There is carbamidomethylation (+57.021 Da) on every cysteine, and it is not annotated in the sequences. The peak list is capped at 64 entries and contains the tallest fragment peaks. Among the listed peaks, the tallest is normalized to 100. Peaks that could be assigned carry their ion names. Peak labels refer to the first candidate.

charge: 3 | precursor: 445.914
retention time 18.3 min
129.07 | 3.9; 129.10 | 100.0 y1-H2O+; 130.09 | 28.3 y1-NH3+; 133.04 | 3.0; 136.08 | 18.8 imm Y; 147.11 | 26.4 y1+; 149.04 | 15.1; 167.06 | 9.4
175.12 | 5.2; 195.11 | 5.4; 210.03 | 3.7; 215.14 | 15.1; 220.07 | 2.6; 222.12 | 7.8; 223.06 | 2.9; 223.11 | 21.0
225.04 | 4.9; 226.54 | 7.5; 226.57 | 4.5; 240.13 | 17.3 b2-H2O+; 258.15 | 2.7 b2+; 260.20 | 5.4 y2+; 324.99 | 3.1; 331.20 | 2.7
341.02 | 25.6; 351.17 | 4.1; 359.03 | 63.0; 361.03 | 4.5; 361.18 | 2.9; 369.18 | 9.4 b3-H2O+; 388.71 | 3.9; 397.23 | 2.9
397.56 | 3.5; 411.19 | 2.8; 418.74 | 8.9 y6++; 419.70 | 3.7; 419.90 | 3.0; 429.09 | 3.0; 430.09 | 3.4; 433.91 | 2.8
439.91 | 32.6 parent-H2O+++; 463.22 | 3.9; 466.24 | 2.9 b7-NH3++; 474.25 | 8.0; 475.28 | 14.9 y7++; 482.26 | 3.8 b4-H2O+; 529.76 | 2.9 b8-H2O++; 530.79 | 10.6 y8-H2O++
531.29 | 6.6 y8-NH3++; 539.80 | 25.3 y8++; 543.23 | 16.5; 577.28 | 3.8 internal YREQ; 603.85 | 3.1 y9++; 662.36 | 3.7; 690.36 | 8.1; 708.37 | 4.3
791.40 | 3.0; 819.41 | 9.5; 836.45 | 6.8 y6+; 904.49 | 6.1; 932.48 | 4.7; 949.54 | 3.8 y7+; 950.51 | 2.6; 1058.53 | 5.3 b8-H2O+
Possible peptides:
* EKEIYREQLK - 99%
Bond coverage: 6 of 9
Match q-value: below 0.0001
Protein match: Elongation factor Ts (tsf, H9UB54)
Order not fixed by the main ion series: Y5-Q8

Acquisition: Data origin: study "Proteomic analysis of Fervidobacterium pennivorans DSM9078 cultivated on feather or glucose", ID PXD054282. Biological source: Fervidobacterium pennivorans DSM 9078. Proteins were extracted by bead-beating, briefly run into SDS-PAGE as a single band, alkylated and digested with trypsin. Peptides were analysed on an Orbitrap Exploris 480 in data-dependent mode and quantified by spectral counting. Sample conditions: strain: DSM 9078; genome: CP003260. Proteins were proteolysed with trypsin. For these measurements the instrument was Orbitrap Exploris 480.